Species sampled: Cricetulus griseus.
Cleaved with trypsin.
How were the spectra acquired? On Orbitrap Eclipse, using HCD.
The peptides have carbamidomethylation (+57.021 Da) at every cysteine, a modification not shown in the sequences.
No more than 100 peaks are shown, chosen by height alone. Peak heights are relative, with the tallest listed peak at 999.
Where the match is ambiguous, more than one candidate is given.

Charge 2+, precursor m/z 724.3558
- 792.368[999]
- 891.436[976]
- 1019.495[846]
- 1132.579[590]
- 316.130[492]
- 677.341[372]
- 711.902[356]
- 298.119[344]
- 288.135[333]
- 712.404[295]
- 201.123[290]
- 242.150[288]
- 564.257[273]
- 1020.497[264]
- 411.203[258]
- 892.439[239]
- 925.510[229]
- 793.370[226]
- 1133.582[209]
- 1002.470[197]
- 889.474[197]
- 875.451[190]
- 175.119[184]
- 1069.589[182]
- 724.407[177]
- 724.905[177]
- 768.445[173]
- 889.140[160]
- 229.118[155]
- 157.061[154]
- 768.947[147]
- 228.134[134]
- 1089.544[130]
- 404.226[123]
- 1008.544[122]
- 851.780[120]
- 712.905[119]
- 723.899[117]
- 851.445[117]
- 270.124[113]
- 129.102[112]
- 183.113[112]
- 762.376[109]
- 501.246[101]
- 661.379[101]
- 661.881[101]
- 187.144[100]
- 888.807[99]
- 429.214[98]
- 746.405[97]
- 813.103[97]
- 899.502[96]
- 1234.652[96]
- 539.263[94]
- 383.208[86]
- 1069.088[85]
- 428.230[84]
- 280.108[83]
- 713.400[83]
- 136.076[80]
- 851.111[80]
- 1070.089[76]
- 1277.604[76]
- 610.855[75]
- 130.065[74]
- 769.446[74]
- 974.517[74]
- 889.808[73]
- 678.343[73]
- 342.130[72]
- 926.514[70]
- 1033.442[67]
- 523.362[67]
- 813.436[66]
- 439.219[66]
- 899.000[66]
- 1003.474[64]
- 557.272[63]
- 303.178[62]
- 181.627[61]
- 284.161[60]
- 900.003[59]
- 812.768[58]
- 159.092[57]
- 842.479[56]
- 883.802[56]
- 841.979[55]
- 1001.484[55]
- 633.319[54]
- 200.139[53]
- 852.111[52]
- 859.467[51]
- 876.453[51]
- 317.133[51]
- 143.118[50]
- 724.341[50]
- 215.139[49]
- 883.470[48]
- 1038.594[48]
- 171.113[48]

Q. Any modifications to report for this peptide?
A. No, none to report.

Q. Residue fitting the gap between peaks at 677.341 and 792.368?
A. The gap comes to 115.027. The residue that fits is aspartate (D), residue mass 115.027.

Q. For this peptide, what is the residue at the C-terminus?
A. That is arginine (R).

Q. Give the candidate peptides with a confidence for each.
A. EWLQVDLCTQR
Confidence: near certain, 99%
Alternative assignments: none

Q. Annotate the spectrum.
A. 159.092 is W immonium, 175.119 is y1, 200.139 is internal-QV-CO, 201.123 is internal-DL-CO, 228.134 is internal-QV, 229.118 is internal-DL, 242.150 is internal-LQ, 288.135 is a2, 298.119 is b2-H2O, 303.178 is y2, 316.130 is b2, 317.133 is b2 iso1, 404.226 is y3, 411.203 is b3-H2O, 428.230 is internal-WLQ, 429.214 is b3, 501.246 is y8-H2O++, 539.263 is b4-H2O, 557.272 is b4, 564.257 is y4, 677.341 is y5, 678.343 is y5 iso1, 792.368 is y6, 793.370 is y6 iso1, 891.436 is y7, 892.439 is y7 iso1, 1001.484 is y8-H2O, 1002.470 is y8-NH3, 1003.474 is y8-NH3 iso1, 1019.495 is y8, 1020.497 is y8 iso1, 1132.579 is y9, 1133.582 is y9 iso1

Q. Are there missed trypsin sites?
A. Count: 0.

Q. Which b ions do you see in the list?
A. b2, b3 and b4.

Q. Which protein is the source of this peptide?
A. Lactadherin isoform X5 (Mfge8, A0A9J7JJT4), residues 392 to 402 (not unique: other genes encoding it, 1).